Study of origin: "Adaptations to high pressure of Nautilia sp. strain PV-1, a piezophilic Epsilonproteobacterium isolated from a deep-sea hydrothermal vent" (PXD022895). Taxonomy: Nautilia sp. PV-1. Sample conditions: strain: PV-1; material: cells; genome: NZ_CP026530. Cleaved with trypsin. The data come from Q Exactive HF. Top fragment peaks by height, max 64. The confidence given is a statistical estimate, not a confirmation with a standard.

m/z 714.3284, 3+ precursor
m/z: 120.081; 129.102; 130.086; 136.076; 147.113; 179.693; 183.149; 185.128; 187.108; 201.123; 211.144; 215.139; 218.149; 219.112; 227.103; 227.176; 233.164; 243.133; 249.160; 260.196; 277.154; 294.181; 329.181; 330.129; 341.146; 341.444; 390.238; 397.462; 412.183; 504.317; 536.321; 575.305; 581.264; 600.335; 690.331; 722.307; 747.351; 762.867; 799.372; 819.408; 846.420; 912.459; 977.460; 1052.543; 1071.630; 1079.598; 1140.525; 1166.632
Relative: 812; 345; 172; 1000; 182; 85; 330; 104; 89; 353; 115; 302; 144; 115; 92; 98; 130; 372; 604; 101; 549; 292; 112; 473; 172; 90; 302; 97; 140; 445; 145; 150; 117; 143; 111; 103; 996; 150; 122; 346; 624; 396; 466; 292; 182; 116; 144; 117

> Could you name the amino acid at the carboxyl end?
It is lysine (K).

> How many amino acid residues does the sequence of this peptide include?
19 residues long.

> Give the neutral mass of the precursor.
2139.963 Da, calculated as (m/z − 1.00728) × 3.

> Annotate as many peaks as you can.
imm F 120.08
y1-H2O 129.10
y1-NH3 130.09
imm Y 136.08
y1 147.11
internal LP-CO 183.15
a2 187.11
y2-NH3 201.12
internal LP 211.14
y2 218.15
internal AF 219.11
internal PE 227.10
y3-H2O 329.18
b3 330.13
internal PEN 341.15
internal PENA 412.18
y5 575.31
y6 690.33
y7 747.35
y8 846.42
y9 977.46
y10 1140.53

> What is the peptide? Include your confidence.
- VDDLPENAFYMVGDLDEAK, 99%

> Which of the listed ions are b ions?
b3.